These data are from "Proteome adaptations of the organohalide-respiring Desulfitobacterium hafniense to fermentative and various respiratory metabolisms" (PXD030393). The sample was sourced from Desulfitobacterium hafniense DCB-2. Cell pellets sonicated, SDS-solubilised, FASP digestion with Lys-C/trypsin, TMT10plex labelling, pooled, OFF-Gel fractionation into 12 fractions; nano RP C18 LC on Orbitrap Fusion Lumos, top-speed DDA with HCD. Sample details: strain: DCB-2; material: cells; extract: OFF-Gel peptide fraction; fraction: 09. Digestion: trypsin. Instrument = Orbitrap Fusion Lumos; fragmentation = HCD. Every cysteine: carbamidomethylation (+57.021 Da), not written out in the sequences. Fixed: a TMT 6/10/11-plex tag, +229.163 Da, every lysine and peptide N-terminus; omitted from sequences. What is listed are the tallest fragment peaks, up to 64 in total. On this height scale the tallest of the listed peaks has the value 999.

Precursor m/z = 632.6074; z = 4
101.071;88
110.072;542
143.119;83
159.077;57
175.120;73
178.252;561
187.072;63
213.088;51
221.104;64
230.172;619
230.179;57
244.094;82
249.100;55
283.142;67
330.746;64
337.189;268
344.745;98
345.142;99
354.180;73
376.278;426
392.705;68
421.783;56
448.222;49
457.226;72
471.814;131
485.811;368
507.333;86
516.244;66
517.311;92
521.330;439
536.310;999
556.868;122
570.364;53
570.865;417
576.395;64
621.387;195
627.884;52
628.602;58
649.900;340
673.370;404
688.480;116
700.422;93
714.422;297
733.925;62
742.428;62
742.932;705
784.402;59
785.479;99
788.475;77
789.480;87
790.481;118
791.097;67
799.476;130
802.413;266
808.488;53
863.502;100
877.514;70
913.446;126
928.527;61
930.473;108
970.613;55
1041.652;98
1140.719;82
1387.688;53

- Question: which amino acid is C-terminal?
  Lysine (K).

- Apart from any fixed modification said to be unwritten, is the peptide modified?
  Negative.

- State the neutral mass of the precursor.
  It comes to 2526.400 Da, via (m/z − 1.00728) × 4.

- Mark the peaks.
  {"y1 +K": 376.278, "y2 +C": 536.310, "y3 +H": 673.370, "y3²⁺": 337.189, "y4 +E": 802.413, "y5 +Q": 930.473, "y10": 1387.688, "b2 +TK": 688.480, "b2²⁺": 344.745, "b4²⁺ +PG": 421.783, "b5 +Q": 970.613, "b5²⁺": 485.811, "b6 +A": 1041.652, "b6²⁺": 521.330, "b7 +V": 1140.719, "b7²⁺": 570.865, "b8²⁺ +T": 621.387, "b9²⁺ +G": 649.900, "b10²⁺ +E": 714.422, "b11²⁺ +G": 742.932, "b12²⁺ +I": 799.476, "b13²⁺ +Q": 863.502, "y4-H2O": 784.402, "y4-H2O²⁺": 392.705, "y5-NH3": 913.446, "y5-NH3²⁺": 457.226, "b11-H2O²⁺": 733.925, "int(TG)": 159.077, "int(GE)": 187.072, "int(GEG)": 244.094, "int(PGQ)": 283.142, "int(TGEG)": 345.142, "int(PGQA)": 354.180, "imm Q": 101.071, "imm H": 110.072, "tag ion": 230.172}

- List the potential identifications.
  TKPGQAVTGEGIQEHCK, probability 0.99

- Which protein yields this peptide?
  AMP-dependent synthetase and ligase (Dhaf_4595, B8FXJ5), residues 465 to 481.

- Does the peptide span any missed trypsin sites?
  No site was missed.